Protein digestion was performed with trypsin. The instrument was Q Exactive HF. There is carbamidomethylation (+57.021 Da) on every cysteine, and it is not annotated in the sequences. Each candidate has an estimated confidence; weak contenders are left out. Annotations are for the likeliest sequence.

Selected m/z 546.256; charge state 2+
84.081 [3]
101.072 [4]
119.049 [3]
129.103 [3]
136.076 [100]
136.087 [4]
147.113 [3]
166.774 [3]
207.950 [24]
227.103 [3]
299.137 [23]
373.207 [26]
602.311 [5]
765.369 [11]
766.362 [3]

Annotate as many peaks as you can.
y1 +K at 147.113; y3 +PE at 373.207; y5 +TQ at 602.311; y6 +Y at 765.369; y1-H2O at 129.103; a2 at 299.137; internal-PE at 227.103; K-NH3 immonium at 84.081; Q immonium at 101.072; Y immonium at 136.076

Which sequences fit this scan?
YYYTQPEK (99%)

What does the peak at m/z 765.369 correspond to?
At m/z 765.369: y6, corresponding to the last 6 residues (YTQPEK), charge 1+.